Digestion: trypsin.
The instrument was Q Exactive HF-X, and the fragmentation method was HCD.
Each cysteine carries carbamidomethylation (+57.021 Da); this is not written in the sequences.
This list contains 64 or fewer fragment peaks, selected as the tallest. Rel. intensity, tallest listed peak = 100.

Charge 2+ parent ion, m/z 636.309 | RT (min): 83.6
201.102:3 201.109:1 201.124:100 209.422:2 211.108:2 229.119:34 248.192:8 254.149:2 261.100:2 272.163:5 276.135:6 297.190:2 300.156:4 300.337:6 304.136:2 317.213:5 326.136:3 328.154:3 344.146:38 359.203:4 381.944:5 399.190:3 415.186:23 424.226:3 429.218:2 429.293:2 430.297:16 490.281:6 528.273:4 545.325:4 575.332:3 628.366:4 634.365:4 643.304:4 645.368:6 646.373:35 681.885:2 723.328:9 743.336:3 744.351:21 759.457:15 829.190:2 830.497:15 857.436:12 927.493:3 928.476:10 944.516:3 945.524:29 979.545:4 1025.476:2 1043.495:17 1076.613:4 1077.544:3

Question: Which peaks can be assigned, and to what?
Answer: [(248.192, "y2 +PK[+4.0251]"), (643.304, "y5 +DIS[+79.9663]"), (429.218, "y7++ +IT"), (928.476, "y8 +A"), (1043.495, "y9 +D"), (229.119, "b2 +DL"), (344.146, "b3 +D"), (415.186, "b4 +A"), (528.273, "b5 +I"), (744.351, "b7 +TD"), (857.436, "b8 +I"), (317.213, "y3-H3PO4"), (430.297, "y4-H3PO4"), (545.325, "y5-H3PO4"), (646.373, "y6-H3PO4"), (759.457, "y7-H3PO4"), (830.497, "y8-H3PO4"), (945.524, "y9-H3PO4"), (1025.476, "y9-H2O"), (211.108, "b2-H2O"), (326.136, "b3-H2O"), (201.124, "a2"), (300.156, "int. LDA")]

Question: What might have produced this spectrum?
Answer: DLDAITDIS[+79.9663]PK[+4.0251]
Reliability: 99%
Other possibilities: none found

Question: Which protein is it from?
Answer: Zinc finger protein with KRAB and SCAN domains 5 (ZKSCAN5, Q9Y2L8), residues 327 to 337.